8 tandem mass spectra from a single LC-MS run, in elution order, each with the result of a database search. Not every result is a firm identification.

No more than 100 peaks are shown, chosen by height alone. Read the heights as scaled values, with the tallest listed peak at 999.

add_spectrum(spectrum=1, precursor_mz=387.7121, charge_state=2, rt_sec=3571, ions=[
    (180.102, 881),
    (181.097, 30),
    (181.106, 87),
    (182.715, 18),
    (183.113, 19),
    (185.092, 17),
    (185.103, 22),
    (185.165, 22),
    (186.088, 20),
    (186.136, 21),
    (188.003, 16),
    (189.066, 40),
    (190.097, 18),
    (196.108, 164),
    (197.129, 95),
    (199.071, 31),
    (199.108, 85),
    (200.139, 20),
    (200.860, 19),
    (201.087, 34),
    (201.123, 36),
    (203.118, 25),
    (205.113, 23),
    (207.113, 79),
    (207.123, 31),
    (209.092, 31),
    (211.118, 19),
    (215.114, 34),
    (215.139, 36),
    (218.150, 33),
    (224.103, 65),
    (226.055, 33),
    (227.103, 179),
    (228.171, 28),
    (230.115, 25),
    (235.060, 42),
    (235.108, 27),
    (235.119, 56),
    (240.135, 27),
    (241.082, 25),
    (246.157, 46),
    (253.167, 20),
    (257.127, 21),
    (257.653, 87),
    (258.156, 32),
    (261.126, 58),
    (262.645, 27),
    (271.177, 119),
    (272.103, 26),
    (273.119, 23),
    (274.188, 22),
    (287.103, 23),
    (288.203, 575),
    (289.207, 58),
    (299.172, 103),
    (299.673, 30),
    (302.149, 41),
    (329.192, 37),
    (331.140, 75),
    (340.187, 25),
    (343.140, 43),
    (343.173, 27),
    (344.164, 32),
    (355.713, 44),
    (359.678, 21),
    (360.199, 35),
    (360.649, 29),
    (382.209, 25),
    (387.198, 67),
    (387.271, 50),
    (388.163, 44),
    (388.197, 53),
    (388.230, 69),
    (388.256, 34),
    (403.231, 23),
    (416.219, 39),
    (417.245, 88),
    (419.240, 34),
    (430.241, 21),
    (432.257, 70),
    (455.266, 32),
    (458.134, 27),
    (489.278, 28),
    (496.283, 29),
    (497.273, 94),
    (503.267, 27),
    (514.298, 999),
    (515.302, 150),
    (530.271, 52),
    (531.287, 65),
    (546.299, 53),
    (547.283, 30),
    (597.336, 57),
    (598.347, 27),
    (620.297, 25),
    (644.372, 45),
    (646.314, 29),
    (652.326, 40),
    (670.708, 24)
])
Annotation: no ion series assigned
Sequences that fit: unassigned

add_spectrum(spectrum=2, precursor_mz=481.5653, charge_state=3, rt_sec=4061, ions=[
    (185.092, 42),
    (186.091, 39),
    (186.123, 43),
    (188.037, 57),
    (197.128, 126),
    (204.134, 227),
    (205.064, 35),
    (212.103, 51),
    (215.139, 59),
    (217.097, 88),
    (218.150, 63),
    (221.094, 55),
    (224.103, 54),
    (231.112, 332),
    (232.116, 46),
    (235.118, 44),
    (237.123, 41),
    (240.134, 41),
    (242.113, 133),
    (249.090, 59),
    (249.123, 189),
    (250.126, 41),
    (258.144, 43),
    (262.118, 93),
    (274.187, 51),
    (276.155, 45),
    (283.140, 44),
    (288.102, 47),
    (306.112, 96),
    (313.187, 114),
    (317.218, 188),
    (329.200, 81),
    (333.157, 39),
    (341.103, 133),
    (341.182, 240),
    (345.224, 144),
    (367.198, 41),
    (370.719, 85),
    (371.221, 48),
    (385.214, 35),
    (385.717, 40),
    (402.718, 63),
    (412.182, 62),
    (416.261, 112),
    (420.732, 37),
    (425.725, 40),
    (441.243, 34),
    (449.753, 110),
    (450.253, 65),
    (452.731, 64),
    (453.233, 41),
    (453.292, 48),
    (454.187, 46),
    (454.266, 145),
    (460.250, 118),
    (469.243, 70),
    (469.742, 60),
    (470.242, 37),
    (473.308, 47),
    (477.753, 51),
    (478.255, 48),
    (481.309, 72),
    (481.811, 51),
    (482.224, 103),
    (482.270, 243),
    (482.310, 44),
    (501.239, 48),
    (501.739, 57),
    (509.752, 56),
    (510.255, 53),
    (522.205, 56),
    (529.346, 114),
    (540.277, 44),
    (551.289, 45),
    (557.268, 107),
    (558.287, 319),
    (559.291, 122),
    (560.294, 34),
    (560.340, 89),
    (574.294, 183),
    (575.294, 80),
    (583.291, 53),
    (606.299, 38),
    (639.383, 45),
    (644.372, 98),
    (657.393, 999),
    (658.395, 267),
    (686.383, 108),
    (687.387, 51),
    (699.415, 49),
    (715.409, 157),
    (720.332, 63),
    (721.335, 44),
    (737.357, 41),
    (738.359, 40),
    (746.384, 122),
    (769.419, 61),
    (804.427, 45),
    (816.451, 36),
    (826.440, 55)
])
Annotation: no ion series assigned
Sequences that fit: no reliable match
A peptide near this m/z would explain some peaks: TGM[+15.9949]PSGVIGK [z=2] - y2 = 204.134; b3 = 306.112; y3 = 317.218; y5 = 473.308; y6 = 560.340; y7 = 657.393; y8 = 804.427

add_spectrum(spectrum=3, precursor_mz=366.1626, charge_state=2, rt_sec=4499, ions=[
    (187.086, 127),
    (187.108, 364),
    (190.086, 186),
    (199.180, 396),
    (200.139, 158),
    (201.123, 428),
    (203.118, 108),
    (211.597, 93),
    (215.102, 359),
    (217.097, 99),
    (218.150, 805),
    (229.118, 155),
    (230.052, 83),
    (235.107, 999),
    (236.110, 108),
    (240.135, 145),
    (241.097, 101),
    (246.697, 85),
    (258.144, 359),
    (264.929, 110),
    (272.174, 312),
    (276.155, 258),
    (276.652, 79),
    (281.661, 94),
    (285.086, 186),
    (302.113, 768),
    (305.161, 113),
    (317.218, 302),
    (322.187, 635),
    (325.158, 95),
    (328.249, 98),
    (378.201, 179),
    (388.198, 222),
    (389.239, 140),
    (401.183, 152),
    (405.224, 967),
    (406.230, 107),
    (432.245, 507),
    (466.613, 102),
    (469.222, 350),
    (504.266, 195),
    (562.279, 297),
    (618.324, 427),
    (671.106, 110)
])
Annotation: no ion series assigned
Sequences that fit: unidentified

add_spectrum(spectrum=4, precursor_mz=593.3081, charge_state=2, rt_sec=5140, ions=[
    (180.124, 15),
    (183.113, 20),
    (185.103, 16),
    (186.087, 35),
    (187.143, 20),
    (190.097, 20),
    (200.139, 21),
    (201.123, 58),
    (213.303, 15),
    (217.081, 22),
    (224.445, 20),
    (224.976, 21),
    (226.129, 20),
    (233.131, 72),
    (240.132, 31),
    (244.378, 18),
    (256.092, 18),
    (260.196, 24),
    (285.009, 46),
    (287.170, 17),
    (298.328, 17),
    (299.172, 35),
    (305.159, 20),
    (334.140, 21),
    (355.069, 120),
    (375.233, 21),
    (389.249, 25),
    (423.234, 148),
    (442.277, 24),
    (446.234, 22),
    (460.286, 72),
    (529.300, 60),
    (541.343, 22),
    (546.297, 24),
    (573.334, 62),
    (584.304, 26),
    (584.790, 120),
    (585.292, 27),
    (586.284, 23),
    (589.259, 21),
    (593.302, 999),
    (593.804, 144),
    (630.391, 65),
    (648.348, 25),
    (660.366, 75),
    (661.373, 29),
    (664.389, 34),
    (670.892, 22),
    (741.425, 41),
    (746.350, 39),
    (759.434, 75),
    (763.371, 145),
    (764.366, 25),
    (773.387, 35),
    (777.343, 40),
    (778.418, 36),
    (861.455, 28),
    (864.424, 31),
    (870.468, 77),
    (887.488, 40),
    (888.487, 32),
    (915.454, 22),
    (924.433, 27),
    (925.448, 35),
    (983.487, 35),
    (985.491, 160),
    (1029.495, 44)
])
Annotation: y2-NH3 = 305.159; y3 = 423.234; precursor-NH3^2+ = 584.790; precursor-NH3^2+ isotope = 585.292; precursor^2+ = 593.302; precursor^2+ isotope = 593.804; b5 = 648.348; b6-NH3 = 746.350; b6 = 763.371; b7 = 864.424; y7 = 915.454; y8 = 1029.495
Sequences that fit:
1. RNTLYDTFR (tentative, 60%)
Likely co-fragmented peptide: KIM[+15.9949]GDDTIQVSPTTVR [z=3] - y3 = 375.233; y5 = 573.334; y6 = 660.366; y7 = 759.434; b7 = 777.343; y8 = 887.488

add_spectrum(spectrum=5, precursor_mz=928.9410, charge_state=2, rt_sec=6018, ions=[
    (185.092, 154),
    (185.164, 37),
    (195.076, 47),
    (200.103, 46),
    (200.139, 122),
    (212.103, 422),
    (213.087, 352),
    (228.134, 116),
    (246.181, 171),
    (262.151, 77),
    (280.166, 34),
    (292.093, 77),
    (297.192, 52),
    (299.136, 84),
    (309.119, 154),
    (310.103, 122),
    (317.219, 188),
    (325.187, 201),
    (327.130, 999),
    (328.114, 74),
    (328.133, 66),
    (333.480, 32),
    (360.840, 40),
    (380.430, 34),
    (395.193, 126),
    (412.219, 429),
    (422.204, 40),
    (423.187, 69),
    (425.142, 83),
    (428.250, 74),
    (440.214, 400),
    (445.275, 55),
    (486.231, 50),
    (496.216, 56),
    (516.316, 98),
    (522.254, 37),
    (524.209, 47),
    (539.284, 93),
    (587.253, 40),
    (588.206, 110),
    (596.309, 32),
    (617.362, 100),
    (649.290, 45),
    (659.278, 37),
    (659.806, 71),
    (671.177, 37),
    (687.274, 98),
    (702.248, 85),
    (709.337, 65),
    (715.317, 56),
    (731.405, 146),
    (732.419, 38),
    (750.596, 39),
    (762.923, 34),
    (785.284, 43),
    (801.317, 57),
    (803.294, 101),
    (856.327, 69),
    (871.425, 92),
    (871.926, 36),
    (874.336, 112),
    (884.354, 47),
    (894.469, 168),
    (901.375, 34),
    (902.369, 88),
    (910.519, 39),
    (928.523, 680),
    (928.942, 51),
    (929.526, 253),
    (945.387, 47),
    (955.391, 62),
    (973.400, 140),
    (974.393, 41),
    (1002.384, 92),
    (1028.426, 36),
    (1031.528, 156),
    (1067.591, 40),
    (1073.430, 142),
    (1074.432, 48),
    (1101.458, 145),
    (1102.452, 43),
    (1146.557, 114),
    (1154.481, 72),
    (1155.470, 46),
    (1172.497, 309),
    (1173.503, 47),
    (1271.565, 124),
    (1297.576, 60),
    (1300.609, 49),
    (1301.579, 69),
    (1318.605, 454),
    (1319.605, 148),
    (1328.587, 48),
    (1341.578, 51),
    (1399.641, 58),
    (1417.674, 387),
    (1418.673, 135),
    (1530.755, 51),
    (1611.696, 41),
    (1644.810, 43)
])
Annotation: no ion series assigned
Sequences that fit: unassigned

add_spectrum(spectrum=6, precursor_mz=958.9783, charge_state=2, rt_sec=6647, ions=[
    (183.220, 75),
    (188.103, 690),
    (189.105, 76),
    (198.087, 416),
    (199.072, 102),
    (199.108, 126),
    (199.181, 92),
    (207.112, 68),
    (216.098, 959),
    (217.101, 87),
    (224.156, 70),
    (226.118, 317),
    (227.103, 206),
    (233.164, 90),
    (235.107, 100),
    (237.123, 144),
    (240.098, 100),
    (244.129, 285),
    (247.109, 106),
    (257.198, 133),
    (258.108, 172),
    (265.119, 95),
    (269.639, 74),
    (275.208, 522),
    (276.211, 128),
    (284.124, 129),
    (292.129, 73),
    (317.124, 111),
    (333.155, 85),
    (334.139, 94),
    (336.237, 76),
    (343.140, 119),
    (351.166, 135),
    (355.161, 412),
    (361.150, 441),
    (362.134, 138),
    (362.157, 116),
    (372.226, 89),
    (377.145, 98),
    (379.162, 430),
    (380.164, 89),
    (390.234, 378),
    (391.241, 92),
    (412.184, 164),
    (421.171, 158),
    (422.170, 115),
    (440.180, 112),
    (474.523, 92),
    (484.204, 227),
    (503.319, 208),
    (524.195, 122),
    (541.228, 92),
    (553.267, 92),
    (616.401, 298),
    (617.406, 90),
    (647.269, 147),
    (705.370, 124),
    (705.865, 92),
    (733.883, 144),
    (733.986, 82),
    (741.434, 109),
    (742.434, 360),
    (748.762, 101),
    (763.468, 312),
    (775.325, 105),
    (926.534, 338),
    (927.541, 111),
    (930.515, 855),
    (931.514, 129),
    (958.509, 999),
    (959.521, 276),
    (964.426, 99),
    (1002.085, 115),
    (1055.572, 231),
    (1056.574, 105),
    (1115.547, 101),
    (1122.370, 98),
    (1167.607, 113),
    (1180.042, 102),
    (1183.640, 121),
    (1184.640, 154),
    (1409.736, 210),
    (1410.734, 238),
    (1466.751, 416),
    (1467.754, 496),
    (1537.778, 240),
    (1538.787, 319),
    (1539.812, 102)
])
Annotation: no ion series assigned
Sequences that fit: unassigned

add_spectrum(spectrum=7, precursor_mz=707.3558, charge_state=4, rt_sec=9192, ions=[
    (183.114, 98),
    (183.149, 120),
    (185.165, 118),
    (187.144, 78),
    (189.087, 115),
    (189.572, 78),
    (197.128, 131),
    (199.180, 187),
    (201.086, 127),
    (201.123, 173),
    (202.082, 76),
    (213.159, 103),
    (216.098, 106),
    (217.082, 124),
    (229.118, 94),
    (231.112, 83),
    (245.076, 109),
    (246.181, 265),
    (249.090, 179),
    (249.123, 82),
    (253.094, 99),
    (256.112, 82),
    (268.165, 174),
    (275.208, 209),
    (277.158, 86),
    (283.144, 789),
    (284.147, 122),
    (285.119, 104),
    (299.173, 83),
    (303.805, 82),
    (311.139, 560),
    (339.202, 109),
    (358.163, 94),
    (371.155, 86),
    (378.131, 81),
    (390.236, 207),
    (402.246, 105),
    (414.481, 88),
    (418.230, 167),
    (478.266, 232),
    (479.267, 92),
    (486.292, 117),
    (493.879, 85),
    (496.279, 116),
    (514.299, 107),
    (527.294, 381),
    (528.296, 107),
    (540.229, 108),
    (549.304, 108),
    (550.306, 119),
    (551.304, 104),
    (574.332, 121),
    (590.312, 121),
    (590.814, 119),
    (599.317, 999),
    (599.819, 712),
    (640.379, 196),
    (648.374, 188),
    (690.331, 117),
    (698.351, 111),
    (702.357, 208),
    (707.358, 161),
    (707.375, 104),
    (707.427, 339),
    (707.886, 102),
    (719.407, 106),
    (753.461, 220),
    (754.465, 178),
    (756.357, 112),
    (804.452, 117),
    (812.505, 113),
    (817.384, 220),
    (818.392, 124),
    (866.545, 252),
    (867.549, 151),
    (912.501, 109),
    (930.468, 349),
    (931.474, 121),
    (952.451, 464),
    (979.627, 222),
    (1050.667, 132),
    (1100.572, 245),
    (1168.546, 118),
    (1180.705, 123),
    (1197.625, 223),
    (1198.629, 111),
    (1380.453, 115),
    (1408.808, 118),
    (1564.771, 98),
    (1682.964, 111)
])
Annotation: y2-NH3 = 277.158; y4 = 478.266; y4 isotope = 479.267; y5 = 549.304; y6 = 648.374; precursor^4+ = 707.358; y7 = 719.407
Sequences that fit:
1. IAKDPMRLFDDIWSGSQM[+15.9949]AVAPSFK (speculative, 35%)
2. IAKDPM[+15.9949]RLFDDIWSGSQMAVAPSFK (speculative, 25%)

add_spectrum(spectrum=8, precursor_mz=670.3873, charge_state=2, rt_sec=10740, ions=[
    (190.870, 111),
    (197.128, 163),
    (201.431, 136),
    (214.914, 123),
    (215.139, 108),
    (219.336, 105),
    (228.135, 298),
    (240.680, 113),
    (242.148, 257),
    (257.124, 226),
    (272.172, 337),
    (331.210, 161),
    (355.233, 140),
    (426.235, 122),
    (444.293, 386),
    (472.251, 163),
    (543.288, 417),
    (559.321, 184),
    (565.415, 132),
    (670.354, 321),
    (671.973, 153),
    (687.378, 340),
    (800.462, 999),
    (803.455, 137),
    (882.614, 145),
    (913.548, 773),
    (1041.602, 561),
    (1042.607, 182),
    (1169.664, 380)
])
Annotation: no ion series assigned
Sequences that fit: unknown

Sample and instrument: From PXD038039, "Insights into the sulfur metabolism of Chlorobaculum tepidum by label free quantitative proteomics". The biological material was derived from Chlorobaculum tepidum TLS. The sample: material: whole cell lysate; time: 40 hours post incubation. Digestion was done with trypsin. Fragment ions were generated by HCD.